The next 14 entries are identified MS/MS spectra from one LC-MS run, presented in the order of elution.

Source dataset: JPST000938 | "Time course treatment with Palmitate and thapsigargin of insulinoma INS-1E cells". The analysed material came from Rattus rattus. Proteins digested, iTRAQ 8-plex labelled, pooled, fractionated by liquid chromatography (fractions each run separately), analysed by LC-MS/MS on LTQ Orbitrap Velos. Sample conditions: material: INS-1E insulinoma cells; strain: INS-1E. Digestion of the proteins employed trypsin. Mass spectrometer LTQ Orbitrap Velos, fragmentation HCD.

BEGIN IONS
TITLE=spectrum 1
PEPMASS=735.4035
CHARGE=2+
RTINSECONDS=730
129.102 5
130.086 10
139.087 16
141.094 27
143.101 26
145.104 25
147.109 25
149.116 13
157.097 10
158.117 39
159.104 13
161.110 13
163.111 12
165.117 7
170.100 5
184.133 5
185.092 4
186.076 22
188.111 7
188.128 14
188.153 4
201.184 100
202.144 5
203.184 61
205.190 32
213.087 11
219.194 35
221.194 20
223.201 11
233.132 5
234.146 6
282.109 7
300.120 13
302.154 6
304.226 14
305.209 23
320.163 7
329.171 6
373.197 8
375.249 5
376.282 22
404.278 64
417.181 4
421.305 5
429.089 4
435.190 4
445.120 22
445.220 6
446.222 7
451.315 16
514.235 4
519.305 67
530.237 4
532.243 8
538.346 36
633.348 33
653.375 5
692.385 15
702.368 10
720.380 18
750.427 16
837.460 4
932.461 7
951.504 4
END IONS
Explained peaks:
282.109 → int. SPD-H2O
300.120 → int. SPD
305.209 → intact tag
376.282 → a1
404.278 → b1
451.315 → y1
519.305 → b2
538.346 → y2
633.348 → b3
653.375 → y3
692.385 → a4
702.368 → b4-H2O
720.380 → b4
750.427 → y4
837.460 → y5
932.461 → b6
951.504 → y6
Sequence: (+304.21)-VDNSPDSK(+304.21) (99%)
Elemental formula: C48[13C]14H104N16[15N]2O22; Explained intensity: 34%

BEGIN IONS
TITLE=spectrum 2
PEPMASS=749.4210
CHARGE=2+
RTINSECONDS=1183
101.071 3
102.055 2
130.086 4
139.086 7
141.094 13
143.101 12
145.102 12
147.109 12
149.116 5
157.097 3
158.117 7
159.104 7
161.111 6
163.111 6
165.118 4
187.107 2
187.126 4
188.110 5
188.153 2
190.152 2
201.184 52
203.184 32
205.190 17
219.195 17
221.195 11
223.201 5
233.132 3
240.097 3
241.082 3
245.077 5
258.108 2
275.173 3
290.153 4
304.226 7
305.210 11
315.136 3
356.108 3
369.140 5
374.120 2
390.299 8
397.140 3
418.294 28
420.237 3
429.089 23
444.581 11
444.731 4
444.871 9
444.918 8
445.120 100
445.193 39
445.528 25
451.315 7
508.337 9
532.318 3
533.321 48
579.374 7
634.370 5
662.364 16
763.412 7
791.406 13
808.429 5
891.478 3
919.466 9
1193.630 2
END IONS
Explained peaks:
101.071 → immonium Q
102.055 → immonium E
305.210 → intact tag
356.108 → int. DEE-H2O
374.120 → int. DEE
390.299 → a1
418.294 → b1
451.315 → y1
508.337 → y2
533.321 → b2
579.374 → y3
634.370 → a3
662.364 → b3
763.412 → a4
791.406 → b4
891.478 → a5
919.466 → b5
Sequence: (+304.21)-LDEEQAGK(+304.21) (99%)
Elemental formula: C50[13C]14H108N16[15N]2O22; Explained intensity: 26%

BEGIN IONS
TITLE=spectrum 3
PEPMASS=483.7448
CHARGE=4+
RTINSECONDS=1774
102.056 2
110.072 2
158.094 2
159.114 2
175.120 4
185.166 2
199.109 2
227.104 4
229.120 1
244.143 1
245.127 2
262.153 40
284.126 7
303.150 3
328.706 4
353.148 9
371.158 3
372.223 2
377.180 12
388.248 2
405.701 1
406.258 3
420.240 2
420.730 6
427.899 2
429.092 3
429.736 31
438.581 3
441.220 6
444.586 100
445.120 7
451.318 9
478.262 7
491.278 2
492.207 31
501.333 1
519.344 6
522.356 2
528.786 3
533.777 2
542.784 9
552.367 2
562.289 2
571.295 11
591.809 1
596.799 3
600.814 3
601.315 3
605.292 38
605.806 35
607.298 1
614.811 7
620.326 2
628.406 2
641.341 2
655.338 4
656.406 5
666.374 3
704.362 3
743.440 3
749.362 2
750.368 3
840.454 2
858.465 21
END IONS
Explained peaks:
102.056 → immonium E
110.072 → immonium H
158.094 → y1-NH3
175.120 → y1
199.109 → int. PE-CO
227.104 → int. PE
229.120 → int. ID
244.143 → y2-H2O
245.127 → y2-NH3
262.153 → y2
284.126 → int. PEG
303.150 → y5^2+
328.706 → b3^2+
371.158 → int. PEGS
372.223 → b4^2+
377.180 → y3
406.258 → b1
420.730 → b5-H2O^2+
429.736 → b5^2+
478.262 → b6^2+
492.207 → y4
501.333 → b2-H2O
519.344 → b2
533.777 → b7-H2O^2+
542.784 → b7^2+
562.289 → b8-H2O^2+
571.295 → b8^2+
605.292 → y5
605.806 → b9-H2O^2+
614.811 → b9^2+
628.406 → a3
655.338 → b10-H2O^2+
656.406 → b3
704.362 → y6
743.440 → b4
840.454 → b5-H2O
858.465 → b5
Sequence: (+304.21)-TLHSDPEGSVIDDSR (99%)
Elemental formula: C73[13C]7H130N23[15N]O31; Explained intensity: 64%

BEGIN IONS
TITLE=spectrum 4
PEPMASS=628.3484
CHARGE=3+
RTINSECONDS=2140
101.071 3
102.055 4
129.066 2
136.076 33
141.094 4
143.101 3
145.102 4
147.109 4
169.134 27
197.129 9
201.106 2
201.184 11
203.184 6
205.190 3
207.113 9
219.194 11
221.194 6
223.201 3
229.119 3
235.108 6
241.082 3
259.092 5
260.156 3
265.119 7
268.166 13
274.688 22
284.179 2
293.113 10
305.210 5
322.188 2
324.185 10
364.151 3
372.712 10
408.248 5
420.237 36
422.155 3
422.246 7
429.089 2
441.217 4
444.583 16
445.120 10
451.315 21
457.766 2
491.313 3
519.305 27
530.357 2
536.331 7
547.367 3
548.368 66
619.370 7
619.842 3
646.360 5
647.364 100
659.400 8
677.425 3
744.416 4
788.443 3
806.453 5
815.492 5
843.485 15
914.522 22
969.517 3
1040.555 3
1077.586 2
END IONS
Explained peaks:
101.071 → immonium Q
102.055 → immonium E
136.076 → immonium Y
169.134 → int. PV-CO
197.129 → int. PV
207.113 → int. AY-CO
235.108 → int. AY
241.082 → int. EE-H2O
259.092 → int. EE
265.119 → int. YE-CO
268.166 → int. PVA
274.688 → y2^2+
293.113 → int. YE
305.210 → intact tag
364.151 → int. AYE
420.237 → b1
422.155 → int. YEE
451.315 → y1
491.313 → a2
519.305 → b2
530.357 → y2-H2O
548.368 → y2
619.370 → a3
647.364 → b3
659.400 → y3-H2O
744.416 → b4
788.443 → y4-H2O
806.453 → y4
815.492 → a5
843.485 → b5
914.522 → b6
969.517 → y5
1040.555 → y6
1077.586 → b7
Sequence: (+304.21)-DVQPVAYEEPK(+304.21) (99%)
Elemental formula: C71[13C]14H135N19[15N]2O26; Explained intensity: 76%

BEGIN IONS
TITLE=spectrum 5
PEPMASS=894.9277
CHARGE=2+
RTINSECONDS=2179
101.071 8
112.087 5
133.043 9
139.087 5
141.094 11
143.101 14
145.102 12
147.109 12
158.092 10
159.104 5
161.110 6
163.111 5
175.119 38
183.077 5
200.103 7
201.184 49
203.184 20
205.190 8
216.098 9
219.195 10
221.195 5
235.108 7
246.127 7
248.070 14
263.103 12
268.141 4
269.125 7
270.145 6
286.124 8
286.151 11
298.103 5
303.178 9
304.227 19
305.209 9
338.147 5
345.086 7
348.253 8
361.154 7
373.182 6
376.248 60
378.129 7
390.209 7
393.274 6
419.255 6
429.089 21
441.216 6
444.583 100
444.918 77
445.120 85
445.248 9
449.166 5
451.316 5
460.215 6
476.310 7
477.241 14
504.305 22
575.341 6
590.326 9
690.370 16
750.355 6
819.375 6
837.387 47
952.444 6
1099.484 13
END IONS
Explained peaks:
101.071 → immonium Q
112.087 → immonium R-NH3
133.043 → immonium C(cam)
158.092 → y1-NH3
175.119 → y1
286.151 → y2-NH3
303.178 → y2
305.209 → intact tag
348.253 → a1
361.154 → int. SC(+57.02)I
373.182 → y3-NH3
376.248 → b1
378.129 → int. DFD
390.209 → y3
449.166 → int. ADFD
460.215 → y4-NH3
476.310 → a2
477.241 → y4
504.305 → b2
575.341 → b3
590.326 → y5
690.370 → b4
750.355 → y6
819.375 → y7-H2O
837.387 → y7
1099.484 → y9
Sequence: (+304.21)-AQADFDSC(+57.02)ISSQR (99%)
Elemental formula: C66[13C]7H117N22[15N]O27S; Explained intensity: 37%

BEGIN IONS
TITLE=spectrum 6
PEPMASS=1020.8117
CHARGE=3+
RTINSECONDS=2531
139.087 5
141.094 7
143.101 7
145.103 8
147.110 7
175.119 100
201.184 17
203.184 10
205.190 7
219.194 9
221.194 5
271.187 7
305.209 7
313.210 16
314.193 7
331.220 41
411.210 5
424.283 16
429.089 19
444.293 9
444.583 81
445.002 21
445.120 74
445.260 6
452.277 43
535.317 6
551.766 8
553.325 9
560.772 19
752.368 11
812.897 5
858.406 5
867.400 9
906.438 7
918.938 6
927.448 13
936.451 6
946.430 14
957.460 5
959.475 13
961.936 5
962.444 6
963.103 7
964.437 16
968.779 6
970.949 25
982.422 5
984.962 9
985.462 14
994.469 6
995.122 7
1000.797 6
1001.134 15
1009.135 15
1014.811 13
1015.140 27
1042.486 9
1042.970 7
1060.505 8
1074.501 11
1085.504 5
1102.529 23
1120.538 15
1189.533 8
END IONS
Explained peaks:
175.119 → y1
305.209 → intact tag
313.210 → y2-H2O
314.193 → y2-NH3
331.220 → y2
424.283 → a1
452.277 → b1
535.317 → b2-H2O
551.766 → y9-H2O^2+
553.325 → b2
560.772 → y9^2+
812.897 → y13-NH3^2+
927.448 → y15-H2O^2+
936.451 → y15^2+
959.475 → b6
961.936 → b14-H2O^2+
962.444 → b14-NH3^2+
970.949 → b14^2+
984.962 → y16-H2O^2+
985.462 → y16-NH3^2+
1014.811 → prec-H2O^3+
1015.140 → prec-NH3^3+
1042.970 → y17-NH3^2+
1074.501 → b7
1102.529 → y9-H2O
1120.538 → y9
1189.533 → b8
Sequence: (+304.21)-FTGSFDDDTELHRDPYGEEVDRR (90%)
Elemental formula: C124[13C]7H194N37[15N]O47; Explained intensity: 50%

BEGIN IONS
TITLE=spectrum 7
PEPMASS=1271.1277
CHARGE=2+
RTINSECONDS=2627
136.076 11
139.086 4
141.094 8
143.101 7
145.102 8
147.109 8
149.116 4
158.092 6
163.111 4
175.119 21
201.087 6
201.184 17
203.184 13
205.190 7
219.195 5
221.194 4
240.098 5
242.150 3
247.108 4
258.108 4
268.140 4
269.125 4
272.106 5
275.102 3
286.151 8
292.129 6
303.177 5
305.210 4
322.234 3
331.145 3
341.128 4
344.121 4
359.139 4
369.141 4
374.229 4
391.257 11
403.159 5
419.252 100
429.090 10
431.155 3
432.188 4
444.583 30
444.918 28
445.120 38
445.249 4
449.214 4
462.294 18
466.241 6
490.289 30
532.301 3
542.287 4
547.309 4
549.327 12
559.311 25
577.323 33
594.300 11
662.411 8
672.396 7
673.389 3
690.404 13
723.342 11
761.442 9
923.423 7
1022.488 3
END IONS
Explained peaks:
136.076 → immonium Y
158.092 → y1-NH3
175.119 → y1
201.087 → int. AE
240.098 → int. EQ-H2O
242.150 → int. LQ
258.108 → int. EQ
286.151 → y2-NH3
292.129 → int. QY
303.177 → y2
305.210 → intact tag
344.121 → int. NND
391.257 → a1
403.159 → int. SSNN
419.252 → b1
431.155 → int. SNND
449.214 → y3-NH3
462.294 → a2
466.241 → y3
490.289 → b2
549.327 → a3
559.311 → b3-H2O
577.323 → b3
594.300 → y4
662.411 → a4
672.396 → b4-H2O
673.389 → b4-NH3
690.404 → b4
723.342 → y5
761.442 → b5
923.423 → y7
1022.488 → y8
Sequence: (+304.21)-NASLASSNNDLQVAEEQYQR (99%)
Elemental formula: C98[13C]7H169N32[15N]O40; Explained intensity: 61%

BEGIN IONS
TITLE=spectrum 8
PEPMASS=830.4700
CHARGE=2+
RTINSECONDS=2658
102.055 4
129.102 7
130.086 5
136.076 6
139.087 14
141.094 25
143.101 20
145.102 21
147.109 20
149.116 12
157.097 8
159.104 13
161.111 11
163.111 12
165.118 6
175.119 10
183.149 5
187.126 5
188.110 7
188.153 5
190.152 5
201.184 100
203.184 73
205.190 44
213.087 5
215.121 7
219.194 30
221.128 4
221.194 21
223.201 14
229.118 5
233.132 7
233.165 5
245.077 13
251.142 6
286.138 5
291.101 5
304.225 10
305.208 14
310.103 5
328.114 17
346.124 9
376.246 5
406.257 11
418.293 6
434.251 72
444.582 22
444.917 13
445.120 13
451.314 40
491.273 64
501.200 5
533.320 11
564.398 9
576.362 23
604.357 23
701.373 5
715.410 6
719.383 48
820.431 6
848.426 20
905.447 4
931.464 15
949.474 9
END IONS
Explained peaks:
102.055 → immonium E
286.138 → int. GID
305.208 → intact tag
328.114 → int. DET-H2O
346.124 → int. DET
406.257 → a1
434.251 → b1
451.314 → y1
491.273 → b2
564.398 → y2
576.362 → a3
604.357 → b3
701.373 → b4-H2O
719.383 → b4
820.431 → a5
848.426 → b5
931.464 → b6-H2O
949.474 → b6
Sequence: (+304.21)-EGIDETFIK(+304.21) (99%)
Elemental formula: C61[13C]14H122N16[15N]2O23; Explained intensity: 37%

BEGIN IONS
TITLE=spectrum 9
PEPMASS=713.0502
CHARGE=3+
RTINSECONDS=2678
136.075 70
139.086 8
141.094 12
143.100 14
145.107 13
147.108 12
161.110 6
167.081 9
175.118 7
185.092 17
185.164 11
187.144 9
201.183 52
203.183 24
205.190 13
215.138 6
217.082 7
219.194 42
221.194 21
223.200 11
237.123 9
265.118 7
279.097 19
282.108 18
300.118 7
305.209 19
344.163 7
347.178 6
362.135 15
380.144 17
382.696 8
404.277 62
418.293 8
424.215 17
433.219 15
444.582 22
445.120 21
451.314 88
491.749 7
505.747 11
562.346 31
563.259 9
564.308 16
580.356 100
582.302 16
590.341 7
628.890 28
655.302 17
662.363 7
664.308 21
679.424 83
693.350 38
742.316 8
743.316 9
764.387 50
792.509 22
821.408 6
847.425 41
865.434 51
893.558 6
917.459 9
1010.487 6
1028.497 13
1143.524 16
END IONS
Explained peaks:
136.075 → immonium Y
187.144 → int. TL-CO
215.138 → int. TL
217.082 → int. DT
237.123 → int. TY-CO
265.118 → int. TY
279.097 → int. YD
305.209 → intact tag
362.135 → int. TYD-H2O
380.144 → int. TYD
404.277 → b1
451.314 → y1
562.346 → y2-H2O
564.308 → b2
580.356 → y2
679.424 → y3
693.350 → b3
764.387 → b4
792.509 → y4
847.425 → b5-H2O
865.434 → b5
893.558 → y5
1010.487 → b6-H2O
1028.497 → b6
1143.524 → b7
Sequence: (+304.21)-VC(+57.02)EATYDTTLVEK(+304.21) (99%)
Elemental formula: C79[13C]14H153N21[15N]2O31S; Explained intensity: 59%

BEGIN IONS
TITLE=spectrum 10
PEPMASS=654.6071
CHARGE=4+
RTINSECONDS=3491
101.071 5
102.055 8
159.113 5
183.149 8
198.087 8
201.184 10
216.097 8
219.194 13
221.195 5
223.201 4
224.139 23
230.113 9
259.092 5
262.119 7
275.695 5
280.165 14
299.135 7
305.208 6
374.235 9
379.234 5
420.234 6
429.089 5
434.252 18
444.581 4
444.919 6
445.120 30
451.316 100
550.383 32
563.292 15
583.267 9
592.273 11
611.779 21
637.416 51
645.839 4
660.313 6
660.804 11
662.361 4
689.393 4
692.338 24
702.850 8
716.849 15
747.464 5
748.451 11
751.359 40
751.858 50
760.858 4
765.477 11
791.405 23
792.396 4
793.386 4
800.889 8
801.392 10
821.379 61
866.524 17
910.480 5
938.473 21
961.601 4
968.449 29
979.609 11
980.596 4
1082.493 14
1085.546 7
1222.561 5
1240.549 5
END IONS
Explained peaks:
101.071 → immonium Q
102.055 → immonium E
198.087 → int. NT-H2O
216.097 → int. NT
230.113 → int. TQ
259.092 → int. EE
262.119 → int. FN
275.695 → y2^2+
305.208 → intact tag
374.235 → y4-H2O^2+
434.252 → b1
451.316 → y1
550.383 → y2
563.292 → b2
637.416 → y3
692.338 → b3
747.464 → y4-H2O
748.451 → y4-NH3
765.477 → y4
793.386 → a4
821.379 → b4
866.524 → y5
961.601 → y6-H2O
968.449 → b5
979.609 → y6
980.596 → y6 13C
1082.493 → b6
1222.561 → b8-H2O
1240.549 → b8
Sequence: (+304.21)-EEEEFNTGPLSVLTQSVK(+304.21) (99%)
Elemental formula: C101[13C]14H187N27[15N]2O39; Explained intensity: 54%

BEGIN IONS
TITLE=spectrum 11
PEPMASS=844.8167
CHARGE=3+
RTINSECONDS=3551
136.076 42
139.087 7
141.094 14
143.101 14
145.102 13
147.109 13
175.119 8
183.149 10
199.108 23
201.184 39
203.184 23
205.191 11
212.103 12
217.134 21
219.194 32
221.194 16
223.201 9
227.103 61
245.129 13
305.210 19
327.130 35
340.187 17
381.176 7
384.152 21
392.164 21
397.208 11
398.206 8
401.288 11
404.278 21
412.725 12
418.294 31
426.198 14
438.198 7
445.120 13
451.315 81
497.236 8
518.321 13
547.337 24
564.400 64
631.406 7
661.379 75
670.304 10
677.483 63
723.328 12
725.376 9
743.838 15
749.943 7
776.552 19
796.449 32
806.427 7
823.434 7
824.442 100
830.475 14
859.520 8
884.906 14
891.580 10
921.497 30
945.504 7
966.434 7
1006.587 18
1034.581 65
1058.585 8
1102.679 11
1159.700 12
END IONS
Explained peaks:
136.076 → immonium Y
199.108 → int. PE-CO
212.103 → int. PN
227.103 → int. PE
305.210 → intact tag
327.130 → int. PND
340.187 → int. IPE
384.152 → int. GPND
397.208 → int. PELG
418.294 → b1
426.198 → int. PNDV
451.315 → y1
547.337 → b2
564.400 → y2
661.379 → b3
677.483 → y3
749.943 → y11^2+
776.552 → y4
796.449 → a4
806.427 → b4-H2O
824.442 → b4
891.580 → y5
921.497 → b5
1006.587 → a6
1034.581 → b6
1102.679 → y7
1159.700 → y8
Sequence: (+304.21)-LENYPIPELGPNDVLLK(+304.21) (99%)
Elemental formula: C103[13C]14H190N26[15N]2O33; Explained intensity: 65%

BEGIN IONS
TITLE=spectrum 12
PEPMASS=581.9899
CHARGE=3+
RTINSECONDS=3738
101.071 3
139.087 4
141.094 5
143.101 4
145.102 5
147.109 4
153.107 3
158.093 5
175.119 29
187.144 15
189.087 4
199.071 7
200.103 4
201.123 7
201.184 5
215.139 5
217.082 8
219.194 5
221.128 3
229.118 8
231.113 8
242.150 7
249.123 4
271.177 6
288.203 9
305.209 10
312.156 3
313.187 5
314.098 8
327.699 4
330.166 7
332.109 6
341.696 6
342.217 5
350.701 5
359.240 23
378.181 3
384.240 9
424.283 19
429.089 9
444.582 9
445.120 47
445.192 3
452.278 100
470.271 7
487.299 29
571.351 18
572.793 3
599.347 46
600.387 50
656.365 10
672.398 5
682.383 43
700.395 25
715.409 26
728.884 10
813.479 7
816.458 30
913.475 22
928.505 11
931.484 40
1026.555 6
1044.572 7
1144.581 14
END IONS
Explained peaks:
101.071 → immonium Q
158.093 → y1-NH3
175.119 → y1
187.144 → int. TL-CO
189.087 → int. DT-CO
199.071 → int. DT-H2O
200.103 → int. QA
201.123 → int. LD-CO
215.139 → int. TL
217.082 → int. DT
221.128 → int. FT-CO
229.118 → int. LD
231.113 → int. FT-H2O
242.150 → int. LQ
249.123 → int. FT
271.177 → y2-NH3
288.203 → y2
305.209 → intact tag
312.156 → int. TLD-H2O
313.187 → int. LQA
314.098 → int. DTD-H2O
330.166 → int. TLD
332.109 → int. DTD
342.217 → y3-NH3
359.240 → y3
424.283 → a1
445.192 → int. LDTD
452.278 → b1
470.271 → y4-NH3
487.299 → y4
571.351 → a2
599.347 → b2
600.387 → y5
672.398 → a3
682.383 → b3-H2O
700.395 → b3
715.409 → y6
813.479 → b4
816.458 → y7
913.475 → y8-H2O
928.505 → b5
931.484 → y8
1026.555 → y9-H2O
1044.572 → y9
1144.581 → b7
Sequence: (+304.21)-FFTLDTDLQALR (99%)
Elemental formula: C73[13C]7H126N19[15N]O23; Explained intensity: 83%

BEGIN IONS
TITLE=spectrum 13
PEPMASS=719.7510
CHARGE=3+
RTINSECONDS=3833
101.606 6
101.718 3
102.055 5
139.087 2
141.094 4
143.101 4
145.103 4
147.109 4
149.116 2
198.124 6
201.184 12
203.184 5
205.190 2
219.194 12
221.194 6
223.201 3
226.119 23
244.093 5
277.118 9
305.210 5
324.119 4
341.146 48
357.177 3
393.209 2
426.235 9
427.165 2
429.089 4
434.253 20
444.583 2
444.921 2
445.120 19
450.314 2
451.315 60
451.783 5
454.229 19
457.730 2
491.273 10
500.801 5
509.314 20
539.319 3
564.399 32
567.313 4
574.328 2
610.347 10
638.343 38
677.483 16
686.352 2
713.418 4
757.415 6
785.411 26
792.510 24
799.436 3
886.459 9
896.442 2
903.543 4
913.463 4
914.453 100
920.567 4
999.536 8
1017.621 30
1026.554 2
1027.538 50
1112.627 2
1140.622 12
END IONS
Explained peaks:
102.055 → immonium E
198.124 → int. PQ-CO
226.119 → int. PQ
244.093 → int. QD
277.118 → int. FE
305.210 → intact tag
341.146 → int. PQD
357.177 → int. QDL
434.253 → b1
451.315 → y1
451.783 → y5-H2O^2+
454.229 → int. IPQD
491.273 → b2
500.801 → y6-NH3^2+
509.314 → y6^2+
564.399 → y2
567.313 → int. PQDLI
610.347 → a3
638.343 → b3
677.483 → y3
757.415 → a4
785.411 → b4
792.510 → y4
886.459 → a5
896.442 → b5-H2O
903.543 → y5-NH3
914.453 → b5
920.567 → y5
999.536 → a6
1017.621 → y6
1027.538 → b6
1112.627 → a7
1140.622 → b7
Sequence: (+304.21)-EGFFELIPQDLIK(+304.21) (99%)
Elemental formula: C88[13C]14H161N21[15N]2O27; Explained intensity: 82%

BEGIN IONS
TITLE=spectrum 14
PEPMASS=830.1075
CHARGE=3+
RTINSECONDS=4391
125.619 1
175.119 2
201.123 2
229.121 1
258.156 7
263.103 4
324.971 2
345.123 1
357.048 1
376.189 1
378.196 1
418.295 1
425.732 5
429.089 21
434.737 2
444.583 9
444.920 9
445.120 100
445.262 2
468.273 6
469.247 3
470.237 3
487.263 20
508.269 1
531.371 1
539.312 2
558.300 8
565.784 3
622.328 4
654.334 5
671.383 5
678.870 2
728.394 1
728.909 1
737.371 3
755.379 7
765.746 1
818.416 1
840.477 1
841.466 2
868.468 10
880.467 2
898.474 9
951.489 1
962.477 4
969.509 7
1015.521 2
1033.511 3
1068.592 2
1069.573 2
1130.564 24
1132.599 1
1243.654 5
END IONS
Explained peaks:
175.119 → y1
258.156 → y2-H2O
376.189 → int. LFD
468.273 → b1
469.247 → y5-H2O
470.237 → y5-NH3
487.263 → y5
539.312 → b2
558.300 → y6
654.334 → b3
671.383 → y7
728.394 → y15-H2O^2+
755.379 → b4
818.416 → y8
840.477 → a5
868.468 → b5
898.474 → y10-CH4SO
962.477 → y10
969.509 → y11-CH4SO
1015.521 → b6
1033.511 → y11
1068.592 → y12-CH4SO
1130.564 → b7
1243.654 → b8
Sequence: (+304.21)-YADTLFDILVAGSM(+15.99)LAPGGTR (99%)
Elemental formula: C104[13C]7H178N27[15N]O34S; Explained intensity: 43%